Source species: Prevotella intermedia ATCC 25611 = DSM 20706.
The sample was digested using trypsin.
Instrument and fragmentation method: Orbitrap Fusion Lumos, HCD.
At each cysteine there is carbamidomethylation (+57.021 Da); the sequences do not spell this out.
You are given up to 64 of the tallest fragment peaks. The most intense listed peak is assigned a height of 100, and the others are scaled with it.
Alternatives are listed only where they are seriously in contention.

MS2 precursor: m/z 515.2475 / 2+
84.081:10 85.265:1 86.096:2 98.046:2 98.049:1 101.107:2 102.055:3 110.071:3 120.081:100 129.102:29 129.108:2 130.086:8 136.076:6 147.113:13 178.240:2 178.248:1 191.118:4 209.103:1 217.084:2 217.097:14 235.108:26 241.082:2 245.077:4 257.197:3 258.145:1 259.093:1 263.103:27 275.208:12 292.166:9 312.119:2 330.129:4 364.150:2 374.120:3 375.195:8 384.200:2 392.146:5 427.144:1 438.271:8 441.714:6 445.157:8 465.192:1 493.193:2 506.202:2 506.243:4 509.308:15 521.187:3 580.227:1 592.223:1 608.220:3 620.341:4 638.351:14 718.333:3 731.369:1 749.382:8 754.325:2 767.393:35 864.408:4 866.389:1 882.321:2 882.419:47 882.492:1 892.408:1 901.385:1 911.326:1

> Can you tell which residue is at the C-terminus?
Lysine, symbol K.

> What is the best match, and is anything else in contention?
FDEEAYKK (99%)

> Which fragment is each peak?
84.081 is imm. K-17 | 101.107 is imm. K | 102.055 is imm. E | 120.081 is imm. F | 129.102 is y1-18 | 130.086 is y1-17 | 136.076 is imm. Y | 147.113 is y1 | 217.084 is int. DE-28 | 235.108 is a2 | 241.082 is int. EE-18 | 245.077 is int. DE | 257.197 is y2-18 | 259.093 is int. EE | 263.103 is b2 | 275.208 is y2 | 292.166 is int. YK | 312.119 is int. EEA-18 | 330.129 is int. EEA | 364.150 is a3 | 374.120 is int. DEE | 375.195 is y6-18^2 | 384.200 is y6^2 | 392.146 is b3 | 438.271 is y3 | 441.714 is y7^2 | 445.157 is int. DEEA | 493.193 is a4 | 506.243 is parent-18^2 | 509.308 is y4 | 521.187 is b4 | 592.223 is b5 | 620.341 is y5-18 | 638.351 is y5 | 749.382 is y6-18 | 767.393 is y6 | 864.408 is y7-18 | 882.419 is y7

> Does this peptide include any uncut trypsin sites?
The enzyme failed to cut after K7, giving a count of 1.

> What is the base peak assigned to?
mz=120.081; ion=imm. F; description=the immonium ion of phenylalanine